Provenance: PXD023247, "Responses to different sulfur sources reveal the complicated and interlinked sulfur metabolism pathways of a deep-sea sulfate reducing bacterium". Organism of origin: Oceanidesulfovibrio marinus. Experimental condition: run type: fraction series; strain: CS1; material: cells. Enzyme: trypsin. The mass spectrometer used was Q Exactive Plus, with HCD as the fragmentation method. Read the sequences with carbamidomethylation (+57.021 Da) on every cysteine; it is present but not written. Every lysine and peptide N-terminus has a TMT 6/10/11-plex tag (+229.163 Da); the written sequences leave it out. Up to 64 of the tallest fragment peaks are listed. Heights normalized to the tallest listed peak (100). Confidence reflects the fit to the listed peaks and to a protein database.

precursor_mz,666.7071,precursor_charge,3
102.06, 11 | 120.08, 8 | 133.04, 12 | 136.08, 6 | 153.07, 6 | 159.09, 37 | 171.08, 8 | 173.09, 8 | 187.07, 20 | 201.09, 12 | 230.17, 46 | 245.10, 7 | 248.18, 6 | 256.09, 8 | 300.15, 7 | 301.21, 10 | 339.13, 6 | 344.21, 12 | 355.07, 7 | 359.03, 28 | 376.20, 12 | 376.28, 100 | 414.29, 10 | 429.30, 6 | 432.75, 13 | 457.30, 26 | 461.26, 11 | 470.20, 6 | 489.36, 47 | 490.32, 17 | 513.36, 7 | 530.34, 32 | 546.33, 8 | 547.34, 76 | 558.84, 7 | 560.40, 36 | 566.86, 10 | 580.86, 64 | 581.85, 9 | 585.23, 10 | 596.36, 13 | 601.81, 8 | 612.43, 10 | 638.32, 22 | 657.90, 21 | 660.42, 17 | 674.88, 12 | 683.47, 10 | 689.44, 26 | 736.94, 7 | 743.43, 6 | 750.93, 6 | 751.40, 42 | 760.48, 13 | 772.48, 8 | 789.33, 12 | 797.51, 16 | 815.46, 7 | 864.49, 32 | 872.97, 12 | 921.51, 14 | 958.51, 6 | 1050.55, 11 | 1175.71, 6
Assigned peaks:
y1 376.28
y2 489.36
y3 560.40
y4 689.44
y5 760.48
b3 638.32
b4 751.40
b5 864.49
b6 921.51
b7 1050.55
internal IGE 300.15
imm. E 102.06
imm. Y 136.08
tag ion 230.17
Candidates: {"YNMLIGESTAEAIK": "99%"}
PTMs: only the fixed ones
Calculated mass: 1997.0909 Da
Precursor mass error: +4.3 ppm
Bonds covered: 10 of 13
Protein: Cell shape-determining protein MreB (mreB, A0A6P1ZK34)
Organism: Oceanidesulfovibrio marinus
Stretches of unproven order: Y1-M3, S8-T9
Likely interfering peptide: VALVANPM[+15.9949]GGTFGYK (3+, m/z 667.04): b3 513.36, y3 596.36, b4 612.43, b5 683.47, y4 743.43, b6 797.51